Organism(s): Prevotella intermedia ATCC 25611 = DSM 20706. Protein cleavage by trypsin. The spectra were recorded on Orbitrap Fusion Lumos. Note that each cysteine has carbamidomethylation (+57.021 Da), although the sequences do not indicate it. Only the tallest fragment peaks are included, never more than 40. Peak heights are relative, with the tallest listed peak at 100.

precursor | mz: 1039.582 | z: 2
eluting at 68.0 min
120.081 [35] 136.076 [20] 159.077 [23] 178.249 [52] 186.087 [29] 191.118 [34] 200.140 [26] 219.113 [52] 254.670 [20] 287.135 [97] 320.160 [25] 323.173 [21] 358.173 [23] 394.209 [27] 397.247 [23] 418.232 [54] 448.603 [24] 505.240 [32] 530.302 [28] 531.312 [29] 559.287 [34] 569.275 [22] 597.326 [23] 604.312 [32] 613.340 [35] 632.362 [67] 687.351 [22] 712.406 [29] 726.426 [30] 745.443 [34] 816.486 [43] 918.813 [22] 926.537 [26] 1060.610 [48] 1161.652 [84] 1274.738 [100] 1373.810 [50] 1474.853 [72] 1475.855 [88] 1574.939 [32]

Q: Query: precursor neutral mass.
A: Neutral mass: 2077.149 Da; formula: (m/z − 1.00728) × 2.

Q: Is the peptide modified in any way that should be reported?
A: Modifications to report: none.

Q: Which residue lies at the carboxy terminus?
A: That is lysine (K).

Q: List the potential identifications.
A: AFTGQVTVLTMLALTLAEAK
How sure: very strong
Competing matches: none found

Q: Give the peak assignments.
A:
418.232	y4
531.312	y5
632.362	y6
745.443	y7
816.486	y8
1060.610	y10
1161.652	y11
1274.738	y12
1373.810	y13
1474.853	y14
219.113	b2
320.160	b3
505.240	b5
604.312	b6
200.140	y2-H2O
687.351	b7-H2O
191.118	a2
159.077	TG internal
186.087	GQ internal
287.135	TGQ internal
120.081	immonium F
1475.855	y14 isotope

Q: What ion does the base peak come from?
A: Peak m/z 1274.738 -> y12: the last 12 residues (LTMLALTLAEAK), charge 1+.

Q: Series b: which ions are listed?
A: b2, b3, b5 and b6.

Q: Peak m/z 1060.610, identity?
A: The ion at m/z 1060.610 is y10, corresponding to the last 10 residues (MLALTLAEAK), charge 1+.